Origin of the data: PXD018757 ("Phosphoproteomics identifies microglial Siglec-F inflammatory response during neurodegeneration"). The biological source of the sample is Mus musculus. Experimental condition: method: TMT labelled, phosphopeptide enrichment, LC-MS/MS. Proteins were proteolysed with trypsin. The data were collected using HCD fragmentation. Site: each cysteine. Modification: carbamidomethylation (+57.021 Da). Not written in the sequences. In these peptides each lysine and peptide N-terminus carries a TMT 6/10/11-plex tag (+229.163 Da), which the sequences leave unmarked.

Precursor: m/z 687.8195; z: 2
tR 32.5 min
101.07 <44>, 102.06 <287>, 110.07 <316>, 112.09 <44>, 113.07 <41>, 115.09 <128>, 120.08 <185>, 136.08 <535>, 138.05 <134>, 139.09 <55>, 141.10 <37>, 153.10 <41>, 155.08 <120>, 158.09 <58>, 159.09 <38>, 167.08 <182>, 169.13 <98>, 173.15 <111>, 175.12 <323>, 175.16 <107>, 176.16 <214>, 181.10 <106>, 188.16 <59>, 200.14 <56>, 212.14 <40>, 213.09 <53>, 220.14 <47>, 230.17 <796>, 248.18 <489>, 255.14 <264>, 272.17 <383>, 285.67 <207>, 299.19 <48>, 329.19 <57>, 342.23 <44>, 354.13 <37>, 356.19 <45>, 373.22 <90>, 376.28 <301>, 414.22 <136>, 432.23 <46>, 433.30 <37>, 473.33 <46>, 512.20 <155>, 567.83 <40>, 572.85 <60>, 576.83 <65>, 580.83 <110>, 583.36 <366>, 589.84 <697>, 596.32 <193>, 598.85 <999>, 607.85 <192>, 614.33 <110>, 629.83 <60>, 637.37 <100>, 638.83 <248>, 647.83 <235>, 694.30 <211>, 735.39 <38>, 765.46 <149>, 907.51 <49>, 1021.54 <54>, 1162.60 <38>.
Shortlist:
- S[+79.9663]DIS[+79.9663]PLTPR (confidence 0.99)
Mods: phosphorylation on S1 and phosphorylation on S4; Chemical formula: C50[13C]4H94N13[15N]O23P2; Calculated monoisotopic mass: 1373.6196 Da; Backbone bonds with an ion: 5 of 8; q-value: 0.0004; Organism: Mus musculus; Order not fixed by the main ion series: S1-D2, I3-S4, P5-L6
Fragment matches:
101.07 <44> = unassigned, 102.06 <287> = unassigned, 110.07 <316> = unassigned, 112.09 <44> = imm R-NH3, 113.07 <41> = unassigned, 115.09 <128> = unassigned, 120.08 <185> = unassigned, 136.08 <535> = unassigned, 138.05 <134> = unassigned, 139.09 <55> = unassigned, 141.10 <37> = unassigned, 153.10 <41> = unassigned, 155.08 <120> = unassigned, 158.09 <58> = y1-NH3, 159.09 <38> = unassigned, 167.08 <182> = unassigned, 169.13 <98> = unassigned, 173.15 <111> = unassigned, 175.12 <323> = y1, 175.16 <107> = unassigned, 176.16 <214> = unassigned, 181.10 <106> = unassigned, 188.16 <59> = unassigned, 200.14 <56> = unassigned, 212.14 <40> = unassigned, 213.09 <53> = unassigned, 220.14 <47> = unassigned, 230.17 <796> = intact tag, 248.18 <489> = unassigned, 255.14 <264> = y2-NH3, 272.17 <383> = y2, 285.67 <207> = unassigned, 299.19 <48> = unassigned, 329.19 <57> = unassigned, 342.23 <44> = unassigned, 354.13 <37> = unassigned, 356.19 <45> = y3-NH3, 373.22 <90> = y3, 376.28 <301> = unassigned, 414.22 <136> = b2-H3PO4, 432.23 <46> = y7^2, 433.30 <37> = unassigned, 473.33 <46> = unassigned, 512.20 <155> = b2, 567.83 <40> = unassigned, 572.85 <60> = unassigned, 576.83 <65> = unassigned, 580.83 <110> = unassigned, 583.36 <366> = y5, 589.84 <697> = unassigned, 596.32 <193> = unassigned, 598.85 <999> = unassigned, 607.85 <192> = unassigned, 614.33 <110> = unassigned, 629.83 <60> = unassigned, 637.37 <100> = unassigned, 638.83 <248> = precursor-H3PO4^2, 647.83 <235> = unassigned, 694.30 <211> = b4-H3PO4, 735.39 <38> = unassigned, 765.46 <149> = y7-H3PO4, 907.51 <49> = unassigned, 1021.54 <54> = unassigned, 1162.60 <38> = unassigned.